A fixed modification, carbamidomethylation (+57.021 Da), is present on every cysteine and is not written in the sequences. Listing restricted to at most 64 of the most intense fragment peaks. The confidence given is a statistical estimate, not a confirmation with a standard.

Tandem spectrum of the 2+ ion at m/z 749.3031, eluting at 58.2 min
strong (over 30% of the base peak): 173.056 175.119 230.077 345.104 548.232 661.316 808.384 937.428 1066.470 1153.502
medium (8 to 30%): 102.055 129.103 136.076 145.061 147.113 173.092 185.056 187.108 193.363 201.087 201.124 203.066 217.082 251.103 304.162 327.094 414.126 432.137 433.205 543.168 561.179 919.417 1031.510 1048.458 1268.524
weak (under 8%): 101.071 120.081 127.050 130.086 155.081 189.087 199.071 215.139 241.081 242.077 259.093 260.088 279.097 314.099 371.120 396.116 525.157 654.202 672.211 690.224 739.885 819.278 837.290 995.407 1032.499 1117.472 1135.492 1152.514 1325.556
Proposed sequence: DGGDSEQ(+0.98)FIDEER 99%
Calculated monoisotopic mass: 1496.5903 Da; Error: +0.9 ppm; Explained intensity: 79%; Bonds covered: 11 of 12
Assignments:
102.06 → E immonium
120.08 → F immonium
145.06 → a2
173.06 → b2
175.12 → y1
185.06 → DS-H2O internal
189.09 → SE-CO internal
199.07 → SE-H2O internal
203.07 → DS internal
217.08 → SE internal
230.08 → b3
241.08 → EQ(+0.98)-H2O internal
242.08 → GDS-H2O internal
259.09 → EQ(+0.98) internal
260.09 → GDS internal
304.16 → y2
327.09 → b4-H2O
345.10 → b4
414.13 → b5-H2O
432.14 → b5
433.21 → y3
543.17 → b6-H2O
548.23 → y4
561.18 → b6
661.32 → y5
672.21 → b7-H2O
690.22 → b7
808.38 → y6
819.28 → b8-H2O
837.29 → b8
919.42 → y7-H2O
937.43 → y7
1048.46 → y8-H2O
1066.47 → y8
1135.49 → y9-H2O
1153.50 → y9
1268.52 → y10
1325.56 → y11

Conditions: Taxonomy: Homo sapiens. Sample conditions: material: saliva; clinical group: healthy; fraction: 7. The experiment used HCD for fragmentation.